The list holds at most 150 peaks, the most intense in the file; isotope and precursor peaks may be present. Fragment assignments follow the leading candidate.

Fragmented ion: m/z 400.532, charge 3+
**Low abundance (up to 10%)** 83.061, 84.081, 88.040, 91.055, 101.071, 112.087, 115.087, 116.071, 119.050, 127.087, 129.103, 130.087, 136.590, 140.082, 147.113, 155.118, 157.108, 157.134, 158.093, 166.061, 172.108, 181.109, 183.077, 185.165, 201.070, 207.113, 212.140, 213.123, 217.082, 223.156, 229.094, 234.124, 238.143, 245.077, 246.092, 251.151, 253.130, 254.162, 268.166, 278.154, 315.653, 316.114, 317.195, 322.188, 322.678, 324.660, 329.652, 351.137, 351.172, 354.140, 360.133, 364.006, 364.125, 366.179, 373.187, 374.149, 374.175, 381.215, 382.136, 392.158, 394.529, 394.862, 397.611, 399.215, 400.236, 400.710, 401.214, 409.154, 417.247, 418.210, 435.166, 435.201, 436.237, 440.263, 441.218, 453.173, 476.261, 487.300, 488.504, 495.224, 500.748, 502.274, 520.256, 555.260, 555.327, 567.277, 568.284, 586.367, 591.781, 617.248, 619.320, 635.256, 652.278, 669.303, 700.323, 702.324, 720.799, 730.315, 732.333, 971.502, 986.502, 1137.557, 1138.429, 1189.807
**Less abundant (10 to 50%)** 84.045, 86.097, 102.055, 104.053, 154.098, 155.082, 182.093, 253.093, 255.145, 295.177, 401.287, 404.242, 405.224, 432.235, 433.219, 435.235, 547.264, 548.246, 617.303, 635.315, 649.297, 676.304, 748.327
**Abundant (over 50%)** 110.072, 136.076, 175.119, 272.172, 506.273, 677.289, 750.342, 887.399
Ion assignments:
175.119: y(1) +R
272.172: y(2) +P
136.590: y(2) 2+
435.235: y(3) +Y
506.273: y(4) +A
635.315: y(5) +E
750.342: y(6) +D
887.399: y(7) +H
500.748: y(8) 2+ +I
157.108: y(1)-H2O
158.093: y(1)-NH3
254.162: y(2)-H2O
255.145: y(2)-NH3
418.210: y(3)-NH3
617.303: y(5)-H2O
732.333: y(6)-H2O
435.201: y(7)-H2O 2+
182.093: b(2)-H2O
183.077: b(2)-NH3
295.177: b(3)-H2O
432.235: b(4)-H2O
433.219: b(4)-NH3
547.264: b(5)-H2O
548.246: b(5)-NH3
676.304: b(6)-H2O
677.289: b(6)-NH3
748.327: b(7)-NH3
374.175: b(7)-H2O 2+
101.071: a(1)
172.108: a(2)
394.529: p-H2O 3+
217.082: internal DE-CO
223.156: internal IH-CO
245.077: internal DE
251.151: internal IH
253.093: internal HD
316.114: internal DEA
322.188: internal AIH
364.125: internal HDE-H2O
366.179: internal IHD
382.136: internal HDE
453.173: internal HDEA
495.224: internal IHDE
84.045: imm(E-H2O)
86.097: imm(L/I)
88.040: imm(D)
102.055: imm(E)
110.072: imm(H)
112.087: imm(R-NH3)
136.076: imm(Y)
436.237: y(3) M+1
Candidate: QAIHDEAYPR, 0.99
Calculated mass: 1198.5731 Da | Intensity explained: 75% | Neutral mass: 1198.574 Da | Order not shown by the fragments: Q1-A2

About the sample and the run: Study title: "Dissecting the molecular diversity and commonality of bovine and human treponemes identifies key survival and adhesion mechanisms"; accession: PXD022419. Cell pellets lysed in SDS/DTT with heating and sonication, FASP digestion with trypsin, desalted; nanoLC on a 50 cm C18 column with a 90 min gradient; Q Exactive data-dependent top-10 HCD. The sample: organism: Treponema phagedenis; material: cell pellet. The digestion used trypsin. MS instrument: Q Exactive.